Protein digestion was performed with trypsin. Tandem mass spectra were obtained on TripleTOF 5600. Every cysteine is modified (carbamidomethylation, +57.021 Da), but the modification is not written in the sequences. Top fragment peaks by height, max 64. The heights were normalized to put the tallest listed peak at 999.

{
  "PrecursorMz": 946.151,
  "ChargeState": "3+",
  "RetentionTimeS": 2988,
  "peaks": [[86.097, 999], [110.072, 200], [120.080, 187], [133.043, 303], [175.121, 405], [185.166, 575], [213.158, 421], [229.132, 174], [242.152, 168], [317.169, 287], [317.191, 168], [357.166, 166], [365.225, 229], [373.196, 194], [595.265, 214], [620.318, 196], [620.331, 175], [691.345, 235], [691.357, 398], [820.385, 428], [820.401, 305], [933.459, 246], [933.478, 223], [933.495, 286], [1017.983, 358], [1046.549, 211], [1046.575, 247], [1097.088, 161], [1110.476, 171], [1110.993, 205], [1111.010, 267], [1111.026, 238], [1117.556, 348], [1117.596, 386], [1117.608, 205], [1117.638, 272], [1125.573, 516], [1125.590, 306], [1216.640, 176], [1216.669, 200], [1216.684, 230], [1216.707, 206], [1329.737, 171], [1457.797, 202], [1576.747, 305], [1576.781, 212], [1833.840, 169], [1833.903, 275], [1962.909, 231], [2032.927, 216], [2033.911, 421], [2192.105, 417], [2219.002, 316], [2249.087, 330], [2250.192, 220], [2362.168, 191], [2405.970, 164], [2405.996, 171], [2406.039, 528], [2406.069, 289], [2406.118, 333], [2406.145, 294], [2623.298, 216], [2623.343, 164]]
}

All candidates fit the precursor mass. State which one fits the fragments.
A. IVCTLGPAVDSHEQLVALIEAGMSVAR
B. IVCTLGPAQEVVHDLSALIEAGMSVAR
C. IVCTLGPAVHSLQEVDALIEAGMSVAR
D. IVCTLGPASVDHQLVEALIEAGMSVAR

The answer is A.

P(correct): 99%
Matched peaks:
175.12,y1 +R
620.32,y6
691.36,y7 +A
820.40,y8 +E
933.48,y9 +I
1046.58,y10 +L
1117.61,y11 +A
1216.67,y12 +V
1329.74,y13 +L
1457.80,y14 +Q
1097.09,y21++
2250.19,y22 +G
1125.57,y22++
213.16,b2 +IV
373.20,b3 +C
229.13,y2-NH3
185.17,a2
86.10,imm. L/I
110.07,imm. H
133.04,imm. C(cam)